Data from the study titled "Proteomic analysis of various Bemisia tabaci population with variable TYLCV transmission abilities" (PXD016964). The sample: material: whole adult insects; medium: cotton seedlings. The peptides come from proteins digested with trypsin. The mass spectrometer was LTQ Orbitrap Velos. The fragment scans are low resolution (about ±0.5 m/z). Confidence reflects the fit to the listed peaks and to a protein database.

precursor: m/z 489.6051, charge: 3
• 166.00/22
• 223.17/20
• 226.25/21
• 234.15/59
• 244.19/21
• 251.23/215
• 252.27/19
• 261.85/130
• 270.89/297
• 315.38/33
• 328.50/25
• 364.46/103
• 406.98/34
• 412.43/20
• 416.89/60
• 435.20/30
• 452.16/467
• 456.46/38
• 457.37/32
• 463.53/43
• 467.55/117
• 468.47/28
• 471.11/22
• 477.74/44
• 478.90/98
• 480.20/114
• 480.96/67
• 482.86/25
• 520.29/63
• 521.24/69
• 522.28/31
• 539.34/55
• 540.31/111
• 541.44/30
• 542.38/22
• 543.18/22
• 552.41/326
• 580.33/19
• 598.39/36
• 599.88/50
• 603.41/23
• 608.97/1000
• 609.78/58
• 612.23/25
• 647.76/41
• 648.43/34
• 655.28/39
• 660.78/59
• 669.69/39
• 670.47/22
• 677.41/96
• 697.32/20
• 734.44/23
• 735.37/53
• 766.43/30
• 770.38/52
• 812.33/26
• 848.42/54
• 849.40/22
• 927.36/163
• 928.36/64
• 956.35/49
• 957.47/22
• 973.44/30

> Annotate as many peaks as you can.
244.19 (y2), 540.31 (y5), 270.89 (y5^2+), 655.28 (y6), 770.38 (y7), 956.35 (y9), 478.90 (y9^2+), 552.41 (y10^2+), 608.97 (y11^2+), 677.41 (y12^2+), 452.16 (y12^3+), 251.23 (b2), 364.46 (b3), 598.39 (b5), 697.32 (b6), 812.33 (b7), 927.36 (b8), 660.78 (b12^2+), 223.17 (a2), 541.44 (y5 isotope), 928.36 (b8 isotope), 957.47 (y9 isotope)

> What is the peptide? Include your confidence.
{"IHIFSVDDPKAPK": 0.99}

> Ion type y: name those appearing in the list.
y2, y5, y6, y7, y9, y10, y11 and y12.

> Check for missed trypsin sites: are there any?
Number missed: 1, directly after K10.